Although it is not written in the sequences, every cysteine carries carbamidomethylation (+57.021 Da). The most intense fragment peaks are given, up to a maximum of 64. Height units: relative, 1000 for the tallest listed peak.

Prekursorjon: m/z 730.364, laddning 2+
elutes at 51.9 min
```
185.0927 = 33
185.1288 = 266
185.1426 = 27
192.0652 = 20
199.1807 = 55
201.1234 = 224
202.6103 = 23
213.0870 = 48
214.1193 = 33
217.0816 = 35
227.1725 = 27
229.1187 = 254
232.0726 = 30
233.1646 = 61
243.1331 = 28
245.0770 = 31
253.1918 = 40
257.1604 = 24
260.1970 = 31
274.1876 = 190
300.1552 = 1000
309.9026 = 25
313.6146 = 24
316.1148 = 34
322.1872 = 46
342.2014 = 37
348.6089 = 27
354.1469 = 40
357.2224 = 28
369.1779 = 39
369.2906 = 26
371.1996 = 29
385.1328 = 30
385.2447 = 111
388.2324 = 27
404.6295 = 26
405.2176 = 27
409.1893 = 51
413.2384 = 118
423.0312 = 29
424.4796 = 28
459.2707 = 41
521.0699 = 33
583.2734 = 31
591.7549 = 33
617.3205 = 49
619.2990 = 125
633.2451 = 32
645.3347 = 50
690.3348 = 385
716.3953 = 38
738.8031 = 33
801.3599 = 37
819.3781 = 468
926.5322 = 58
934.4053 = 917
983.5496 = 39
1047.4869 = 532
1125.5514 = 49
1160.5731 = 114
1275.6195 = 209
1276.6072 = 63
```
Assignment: AIDLIDEACANVR
Confidence: 0.99
Not ruled out: none
Mods: only the fixed ones; Bond coverage: 10 of 12; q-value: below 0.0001; From protein: ATP-dependent Clp protease subunit, heat shock protein 100 (HSP100) (LMXM_08_29_1270, E9ALU6); Residues: 389-401
Peak assignments: 185.1288 [b2], 201.1234 [ID-CO internal], 214.1193 [NV internal], 217.0816 [DE-CO internal], 229.1187 [ID internal], 245.0770 [DE internal], 257.1604 [y2-NH3], 274.1876 [y2], 300.1552 [b3], 316.1148 [DEA internal], 342.2014 [IDL internal], 371.1996 [y3-NH3], 385.2447 [a4], 388.2324 [y3], 413.2384 [b4], 459.2707 [y4], 619.2990 [y5], 690.3348 [y6], 801.3599 [y7-H2O], 819.3781 [y7], 934.4053 [y8], 1047.4869 [y9], 1160.5731 [y10]

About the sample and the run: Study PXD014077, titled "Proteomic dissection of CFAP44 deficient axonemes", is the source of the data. Source species: Leishmania mexicana MHOM/GT/2001/U1103. Experimental condition: strain: MHOM/GT/2001/U1103 Cas9 T7; material: flagellar skeletons (axonemes) of promastigotes; genotype: parental (Cas9 T7); extract: detergent- and salt-insoluble flagellar skeleton fraction. Proteolytic enzyme: trypsin. Spectra from Q Exactive, fragmentation method HCD.